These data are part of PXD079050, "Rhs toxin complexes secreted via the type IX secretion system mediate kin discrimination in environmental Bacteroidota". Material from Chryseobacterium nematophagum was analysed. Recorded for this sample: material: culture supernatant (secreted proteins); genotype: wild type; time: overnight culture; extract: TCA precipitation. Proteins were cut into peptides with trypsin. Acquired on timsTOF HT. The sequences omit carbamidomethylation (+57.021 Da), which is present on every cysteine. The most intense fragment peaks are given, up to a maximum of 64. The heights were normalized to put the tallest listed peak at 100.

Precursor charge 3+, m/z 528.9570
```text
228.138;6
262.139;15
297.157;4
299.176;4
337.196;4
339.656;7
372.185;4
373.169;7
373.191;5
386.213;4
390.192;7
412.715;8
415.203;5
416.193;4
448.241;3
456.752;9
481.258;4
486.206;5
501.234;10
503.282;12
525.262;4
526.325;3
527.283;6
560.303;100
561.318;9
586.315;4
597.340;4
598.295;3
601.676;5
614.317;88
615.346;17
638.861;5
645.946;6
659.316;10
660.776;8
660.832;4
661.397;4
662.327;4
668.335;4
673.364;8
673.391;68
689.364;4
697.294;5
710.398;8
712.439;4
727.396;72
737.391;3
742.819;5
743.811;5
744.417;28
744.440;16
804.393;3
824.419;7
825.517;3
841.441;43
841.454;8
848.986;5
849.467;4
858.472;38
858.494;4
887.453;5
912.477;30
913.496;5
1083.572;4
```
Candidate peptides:
#1 KAADDILNALGIQDK: 0.99
Molecular formula: C68H117N19O24
Theoretical neutral mass: 1583.8519 Da
Backbone bonds with an ion: 9 of 14
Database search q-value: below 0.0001
Neutral mass: 1583.849 Da
Peak labels: 560.30 = y(5), 614.32 = b(6), 727.40 = b(7), 673.39 = y(6), 841.44 = b(8), 858.47 = y(8), 912.48 = b(9), 744.42 = y(7), 262.14 = y(2), 503.28 = y(4), 501.23 = b(5), 412.72 = b(8)-NH3^2, 390.19 = y(3), 824.42 = b(8)-NH3, 373.17 = y(3)-NH3, 586.32 = a(6), 372.19 = y(3)-H2O, 337.20 = y(6)^2